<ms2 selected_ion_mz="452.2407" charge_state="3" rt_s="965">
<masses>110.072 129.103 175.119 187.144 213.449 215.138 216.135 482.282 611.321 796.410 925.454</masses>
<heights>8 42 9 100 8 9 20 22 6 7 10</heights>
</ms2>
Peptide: TLSKENAEHVAR
ID confidence: high, 99%
Mods: none | Error: +0.1 ppm | Matched intensity: 79% | Bonds covered: 6 of 11 | Source protein: Primosomal protein (PWF71_06030, A0AAJ5VDH8) | Precursor neutral mass: 1353.700 Da | Order not shown by the fragments: T1-L2, S3-K4, N6-A7, H9-A11
Ions assigned: 187.144 a2, 482.282 y4, 216.135 SK internal, 925.454 y8, 215.138 b2, 175.119 y1, 110.072 immonium H, 796.410 y7, 611.321 y5

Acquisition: The sample was sourced from Microbacterium sp. Experimental condition: strain: Viu2A. enzyme=trypsin. Spectrometer: Q Exactive HF.